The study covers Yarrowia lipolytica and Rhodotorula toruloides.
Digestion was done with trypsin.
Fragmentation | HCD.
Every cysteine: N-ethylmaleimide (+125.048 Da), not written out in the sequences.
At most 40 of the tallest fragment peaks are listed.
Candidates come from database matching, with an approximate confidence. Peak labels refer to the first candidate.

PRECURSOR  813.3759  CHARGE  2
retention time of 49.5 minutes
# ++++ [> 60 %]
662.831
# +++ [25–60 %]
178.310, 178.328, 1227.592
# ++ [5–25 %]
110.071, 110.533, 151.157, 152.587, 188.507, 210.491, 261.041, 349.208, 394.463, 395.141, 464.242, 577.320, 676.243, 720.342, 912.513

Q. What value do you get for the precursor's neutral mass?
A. 1624.737 Da; that is (m/z − 1.00728) times 2.

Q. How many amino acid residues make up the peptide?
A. 14 amino acid residues.

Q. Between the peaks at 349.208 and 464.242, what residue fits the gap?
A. The gap amounts to 115.034; the matching residue is aspartate (D) at residue mass 115.027.

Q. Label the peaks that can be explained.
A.
mz,ion
349.208,y3
464.242,y4
577.320,y5
912.513,y8
1227.592,y10
662.831,y11++
720.342,y12++
110.071,immonium H

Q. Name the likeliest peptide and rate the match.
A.
  ADDPSCVHVLDTTK | 99%

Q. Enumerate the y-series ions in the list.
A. y3, y4, y5, y8, y10, y11 and y12.

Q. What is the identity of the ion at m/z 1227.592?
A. The identity of the m/z 1227.592 peak is y10: the last 10 residues (SCVHVLDTTK), charge 1+.